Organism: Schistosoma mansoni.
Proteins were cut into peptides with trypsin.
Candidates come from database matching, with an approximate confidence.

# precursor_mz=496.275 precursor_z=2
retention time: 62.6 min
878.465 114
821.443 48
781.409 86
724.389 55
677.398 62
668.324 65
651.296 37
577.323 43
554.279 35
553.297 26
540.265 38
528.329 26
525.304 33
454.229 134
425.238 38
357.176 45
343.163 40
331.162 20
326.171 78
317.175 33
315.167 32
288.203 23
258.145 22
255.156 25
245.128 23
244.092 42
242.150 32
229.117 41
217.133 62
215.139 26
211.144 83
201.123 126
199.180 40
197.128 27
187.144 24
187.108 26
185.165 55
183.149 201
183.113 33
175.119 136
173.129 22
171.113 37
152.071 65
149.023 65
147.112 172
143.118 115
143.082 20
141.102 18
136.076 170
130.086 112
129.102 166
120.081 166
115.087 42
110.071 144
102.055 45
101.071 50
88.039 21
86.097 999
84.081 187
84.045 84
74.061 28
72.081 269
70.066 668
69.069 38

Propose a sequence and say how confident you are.
AVPFSTLEK, probability 98%

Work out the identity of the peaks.
86.097 imm L/I, 70.066 imm P, 72.081 imm V, 84.081 imm K-NH3, 147.112 y1, 120.081 imm F, 129.102 y1-H2O, 143.118 a2, 130.086 y1-NH3, 84.045 imm E-H2O, 217.133 int(PF-CO), 724.389 y6, 821.443 y7, 102.055 imm E, 577.323 y5, 171.113 b2, 74.061 imm T, 197.128 int(VP), 215.139 int(TL), 187.144 int(TL-CO), 245.128 int(PF), 258.145 y2-H2O

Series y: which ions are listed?
y1, y5, y6 and y7.

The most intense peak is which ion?
mz=86.097; ion=imm L/I; description=the immonium ion of leucine or isoleucine